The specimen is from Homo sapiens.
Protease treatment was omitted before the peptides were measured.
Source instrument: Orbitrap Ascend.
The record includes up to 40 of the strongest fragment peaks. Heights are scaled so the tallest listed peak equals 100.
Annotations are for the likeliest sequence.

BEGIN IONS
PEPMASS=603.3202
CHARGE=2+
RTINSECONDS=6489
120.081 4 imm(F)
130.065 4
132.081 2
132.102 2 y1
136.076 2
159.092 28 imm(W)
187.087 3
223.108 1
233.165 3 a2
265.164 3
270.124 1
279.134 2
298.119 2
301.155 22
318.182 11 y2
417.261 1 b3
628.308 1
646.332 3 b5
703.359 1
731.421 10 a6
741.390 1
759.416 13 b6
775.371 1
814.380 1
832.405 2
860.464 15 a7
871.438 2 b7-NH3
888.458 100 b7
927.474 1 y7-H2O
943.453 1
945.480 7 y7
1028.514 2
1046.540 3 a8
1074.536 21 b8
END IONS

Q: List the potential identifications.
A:
* FLRDNLEWL, very strong

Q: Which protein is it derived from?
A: 26S proteasome non-ATPase regulatory subunit 1 (PSMD1, Q99460), residues 385 to 393.

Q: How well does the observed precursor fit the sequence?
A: The m/z calculates to 603.3193, so the error is +1.5 ppm.

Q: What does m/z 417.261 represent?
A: m/z 417.261 represents b3, namely the first 3 residues (FLR), charge 1+.

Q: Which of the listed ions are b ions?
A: b3, b5, b6, b7 and b8.